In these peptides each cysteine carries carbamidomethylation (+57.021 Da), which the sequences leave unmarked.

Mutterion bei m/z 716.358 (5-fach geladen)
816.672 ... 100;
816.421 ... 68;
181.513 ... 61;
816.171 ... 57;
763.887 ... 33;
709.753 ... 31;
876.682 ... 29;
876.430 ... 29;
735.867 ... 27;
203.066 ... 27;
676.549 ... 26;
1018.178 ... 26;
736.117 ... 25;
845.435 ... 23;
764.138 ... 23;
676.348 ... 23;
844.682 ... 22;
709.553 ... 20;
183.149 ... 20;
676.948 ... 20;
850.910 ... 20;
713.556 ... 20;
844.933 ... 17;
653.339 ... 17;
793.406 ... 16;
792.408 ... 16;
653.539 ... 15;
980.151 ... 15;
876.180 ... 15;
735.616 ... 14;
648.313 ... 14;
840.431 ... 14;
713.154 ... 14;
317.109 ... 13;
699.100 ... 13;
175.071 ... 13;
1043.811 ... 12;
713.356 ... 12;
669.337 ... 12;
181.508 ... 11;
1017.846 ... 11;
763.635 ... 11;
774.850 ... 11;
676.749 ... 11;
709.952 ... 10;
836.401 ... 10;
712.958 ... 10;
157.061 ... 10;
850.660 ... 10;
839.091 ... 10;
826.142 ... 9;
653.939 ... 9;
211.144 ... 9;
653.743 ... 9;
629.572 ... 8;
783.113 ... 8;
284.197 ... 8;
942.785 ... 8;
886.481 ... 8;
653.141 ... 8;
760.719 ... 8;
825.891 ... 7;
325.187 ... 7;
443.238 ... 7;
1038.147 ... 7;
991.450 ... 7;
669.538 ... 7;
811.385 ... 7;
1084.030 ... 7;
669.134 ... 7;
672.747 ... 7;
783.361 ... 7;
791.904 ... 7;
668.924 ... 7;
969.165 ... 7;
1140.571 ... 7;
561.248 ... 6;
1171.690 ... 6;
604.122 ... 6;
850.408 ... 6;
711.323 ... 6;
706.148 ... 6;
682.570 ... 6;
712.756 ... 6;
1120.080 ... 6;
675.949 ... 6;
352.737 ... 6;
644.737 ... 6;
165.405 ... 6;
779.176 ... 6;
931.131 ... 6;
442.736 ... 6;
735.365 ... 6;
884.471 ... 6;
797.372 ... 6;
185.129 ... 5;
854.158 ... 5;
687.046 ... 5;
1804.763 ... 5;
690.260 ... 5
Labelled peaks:
175.071  a2+
203.066  b2+
317.109  b3+
648.313  y5+
653.141  y28^5
653.339  y28^5 iso1
653.539  y28^5 iso2
653.743  y28^5 iso3
675.949  y29^5
712.756  parent-H2O^5
712.958  parent-NH3^5
713.154  parent-NH3^5 iso1
713.356  parent-NH3^5 iso2
713.556  parent-NH3^5 iso3
774.850  y14++
793.406  y21+++
839.091  y22+++
844.933  b14++
845.435  b14++ iso1
876.430  y7+
931.131  y24+++
980.151  y25+++
991.450  y8+
1017.846  y26+++
1018.178  y26+++ iso1
Putative peptide: SDNPIIFFEHVLLYNVKGEAGDKDEVACLER (90%)
Formula: C159H245N41O51S | Monoisotopic mass: 3576.7559 Da | Share of listed intensity explained: 25% | Source protein: pyruvate dehydrogenase (acetyl-transferring) (CHLRE_03g194200v5, A0A2K3DYL5) | Location: 203-233 | Organism: Chlamydomonas reinhardtii | Precursor neutral mass: 3576.754 Da

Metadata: Biological source: Chlamydomonas reinhardtii. Sample conditions: strain: CC-4422 (dhc1b-3, mt+); genotype: dhc1b-3 temperature-sensitive dynein-2 heavy chain mutant; material: cilia; treatment: 34 °C for 10 hours, in situ DSSO cross-linking; medium: Tris-acetate-phosphate (TAP); extract: DSSO cross-linked peptides, size exclusion chromatography fraction; fraction: SEC A4. Cleaved with trypsin. The data come from Orbitrap Eclipse.